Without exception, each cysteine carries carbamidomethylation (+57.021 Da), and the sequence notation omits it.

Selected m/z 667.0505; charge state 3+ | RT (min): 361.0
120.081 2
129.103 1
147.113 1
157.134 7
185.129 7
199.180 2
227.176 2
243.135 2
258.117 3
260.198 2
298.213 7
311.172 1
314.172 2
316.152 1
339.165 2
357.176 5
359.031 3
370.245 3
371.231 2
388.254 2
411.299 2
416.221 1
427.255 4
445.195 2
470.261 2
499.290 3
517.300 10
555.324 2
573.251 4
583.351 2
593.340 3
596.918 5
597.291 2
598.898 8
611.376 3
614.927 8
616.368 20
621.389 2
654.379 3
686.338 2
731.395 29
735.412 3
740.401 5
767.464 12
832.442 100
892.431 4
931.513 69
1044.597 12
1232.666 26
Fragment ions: 832.442 is y7 | 931.513 is y8 | 731.395 is y6 | 1232.666 is y11 | 616.368 is y5 | 767.464 is b8 | 1044.597 is y9 | 517.300 is y4 | 157.134 is a2 | 298.213 is b3 | 185.129 is b2 | 357.176 is internal-VEQ | 427.255 is internal-LLEA | 370.245 is y3-H2O | 499.290 is y4-H2O | 611.376 is b6 | 388.254 is y3 | 470.261 is internal-VEQL | 445.195 is internal-TDVE | 227.176 is internal-IL | 371.231 is y3-NH3 | 260.198 is y2 | 243.135 is internal-LE | 314.172 is internal-LEA | 339.165 is internal-VEQ-H2O | 411.299 is b4 | 199.180 is internal-IL-CO | 316.152 is internal-VTD | 129.103 is y1-H2O | 147.113 is y1
Sequence: AILLEAGVSTLVTDVEQLK (very strong, 99%)
Chemical formula: C89H155N21O30; Calculated monoisotopic mass: 1998.1249 Da; Error: +2.4 ppm; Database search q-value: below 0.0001; From protein: AMP-binding enzyme domain-containing protein (TGVEG_310080, A0A125YRV1); Taxon: Toxoplasma gondii; Observed mass: 1998.130 Da

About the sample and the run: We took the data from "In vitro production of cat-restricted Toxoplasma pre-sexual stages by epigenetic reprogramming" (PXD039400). The study's record names Homo sapiens and Toxoplasma gondii RH. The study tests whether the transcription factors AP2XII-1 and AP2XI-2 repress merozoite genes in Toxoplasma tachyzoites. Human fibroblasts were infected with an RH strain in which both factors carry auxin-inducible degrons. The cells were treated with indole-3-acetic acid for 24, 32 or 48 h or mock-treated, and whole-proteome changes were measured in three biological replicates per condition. Recorded for this sample: strain: RH AP2XII-1 mAID / AP2XI-2 mAID; material: infected human foreskin fibroblast cells; genotype: AP2XII-1 and AP2XI-2 conditional double knockdown (auxin-inducible degron); treatment: indole-3-acetic acid (AP2 depletion); time: 48 h; medium: DMEM with 10% fetal bovine serum. The peptides result from digestion with trypsin. Tandem mass spectra were obtained on Q Exactive HF.